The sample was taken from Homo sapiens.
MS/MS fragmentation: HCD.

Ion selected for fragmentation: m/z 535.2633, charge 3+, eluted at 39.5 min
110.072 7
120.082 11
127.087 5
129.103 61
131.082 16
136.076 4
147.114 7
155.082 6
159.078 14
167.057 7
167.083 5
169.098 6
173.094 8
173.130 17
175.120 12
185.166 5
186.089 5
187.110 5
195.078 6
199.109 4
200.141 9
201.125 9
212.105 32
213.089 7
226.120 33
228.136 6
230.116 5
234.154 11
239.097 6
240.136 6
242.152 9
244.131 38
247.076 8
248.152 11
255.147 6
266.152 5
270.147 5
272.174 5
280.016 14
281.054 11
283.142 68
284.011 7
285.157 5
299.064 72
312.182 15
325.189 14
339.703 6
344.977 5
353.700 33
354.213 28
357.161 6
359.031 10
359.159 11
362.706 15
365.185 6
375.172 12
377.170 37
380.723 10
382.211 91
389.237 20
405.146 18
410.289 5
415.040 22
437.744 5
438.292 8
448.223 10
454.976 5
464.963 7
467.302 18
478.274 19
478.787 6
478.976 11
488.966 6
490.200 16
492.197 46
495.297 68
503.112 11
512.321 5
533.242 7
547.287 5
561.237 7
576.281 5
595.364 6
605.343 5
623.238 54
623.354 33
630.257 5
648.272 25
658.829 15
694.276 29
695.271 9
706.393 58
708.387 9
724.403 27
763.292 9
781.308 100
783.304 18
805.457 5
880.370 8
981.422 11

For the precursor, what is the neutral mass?
Take the m/z, subtract 1.00728, multiply what remains by 3, and you get 1602.768 Da.

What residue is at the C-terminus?
D (aspartate).

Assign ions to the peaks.
377.17: y(3)
492.20: y(4)
623.24: y(5)
694.28: y(6)
781.31: y(7)
880.37: y(8)
981.42: y(9)
155.08: b(2)
283.14: b(3)
382.21: b(4)
495.30: b(5)
623.35: b(6)
724.40: b(7)
359.16: y(3)-18
763.29: y(7)-18
365.19: b(4)-17
478.27: b(5)-17
605.34: b(6)-18
706.39: b(7)-18
805.46: b(8)-18
127.09: a(2)
255.15: a(3)
467.30: a(5)
595.36: a(6)
131.08: int SA-28
159.08: int SA
169.10: int VS-18
173.13: int TV-28
186.09: int GQ
187.11: int VS
200.14: int QV-28
201.13: int TV
212.11: int QT-18
228.14: int QV
230.12: int QT
242.15: int IQ
244.13: int DK
247.08: int MD
285.16: int GQV
375.17: int MDK
405.15: int SAMD
490.20: int MDKD

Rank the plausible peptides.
{"PGQVIQTVSAMDKDD": "99%"}

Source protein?
Cadherin-8 (CDH8, P55286), residues 510 to 524.

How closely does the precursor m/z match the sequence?
The calculated m/z is 535.2593, so the error is +7.6 ppm.

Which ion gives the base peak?
The peak at m/z 781.308 is y(7): the last 7 residues (SAMDKDD), charge 1+.

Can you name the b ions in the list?
b2, b3, b4, b5, b6 and b7.